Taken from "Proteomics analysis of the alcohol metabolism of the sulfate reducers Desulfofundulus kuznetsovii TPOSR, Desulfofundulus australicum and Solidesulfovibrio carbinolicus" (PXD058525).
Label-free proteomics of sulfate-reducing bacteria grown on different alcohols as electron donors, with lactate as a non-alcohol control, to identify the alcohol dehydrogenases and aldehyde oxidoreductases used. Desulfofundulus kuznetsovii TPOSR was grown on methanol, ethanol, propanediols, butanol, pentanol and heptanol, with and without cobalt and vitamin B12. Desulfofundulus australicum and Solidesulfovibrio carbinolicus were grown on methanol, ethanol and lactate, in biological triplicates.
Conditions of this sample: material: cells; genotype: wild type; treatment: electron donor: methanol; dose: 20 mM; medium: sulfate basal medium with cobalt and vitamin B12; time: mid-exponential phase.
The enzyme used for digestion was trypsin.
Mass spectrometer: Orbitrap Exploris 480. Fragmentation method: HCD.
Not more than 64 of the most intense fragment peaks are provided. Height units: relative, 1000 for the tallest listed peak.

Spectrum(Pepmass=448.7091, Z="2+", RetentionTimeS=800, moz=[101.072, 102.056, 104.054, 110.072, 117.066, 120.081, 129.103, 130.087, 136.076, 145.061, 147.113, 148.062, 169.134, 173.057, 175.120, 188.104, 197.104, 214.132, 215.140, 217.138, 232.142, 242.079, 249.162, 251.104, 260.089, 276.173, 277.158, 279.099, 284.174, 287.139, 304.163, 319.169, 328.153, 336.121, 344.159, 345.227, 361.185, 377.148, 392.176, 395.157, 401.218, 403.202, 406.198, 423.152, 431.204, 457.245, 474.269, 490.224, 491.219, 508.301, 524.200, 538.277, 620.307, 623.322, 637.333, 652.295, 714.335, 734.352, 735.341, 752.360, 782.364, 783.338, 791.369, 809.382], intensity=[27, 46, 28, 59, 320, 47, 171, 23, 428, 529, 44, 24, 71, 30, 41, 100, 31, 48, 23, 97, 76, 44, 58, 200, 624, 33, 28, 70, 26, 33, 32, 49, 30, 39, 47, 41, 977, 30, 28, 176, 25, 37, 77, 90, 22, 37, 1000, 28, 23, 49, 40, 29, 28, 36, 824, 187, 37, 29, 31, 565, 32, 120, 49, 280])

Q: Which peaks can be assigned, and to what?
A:
y1 148.06
y2 304.16
y3 361.19
y4 474.27
y5 637.33
y5++ 319.17
y6 752.36
y7 809.38
b2 145.06
b3 260.09
b4 423.15
y2-NH3 287.14
y3-NH3 344.16
y4-NH3 457.25
y5-NH3 620.31
y6-H2O 734.35
y6-NH3 735.34
y7-H2O 791.37
b3-H2O 242.08
a2 117.07
a4 395.16
int(GD) 173.06
int(GR) 214.13
int(YI-CO) 249.16
int(DY-CO) 251.10
int(YI) 277.16
int(DY) 279.10
int(GDY) 336.12
imm. E 102.06
imm. Y 136.08

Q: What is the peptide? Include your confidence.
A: SGDYIGRE, probable

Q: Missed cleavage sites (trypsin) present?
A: 1; cleavage was missed after R7.

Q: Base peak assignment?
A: Assignment for m/z 474.269: y4, i.e. the last 4 residues (IGRE), charge 1+.

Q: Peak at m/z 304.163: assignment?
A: The signal at m/z 304.163 corresponds to y2, namely the last 2 residues (RE), charge 1+.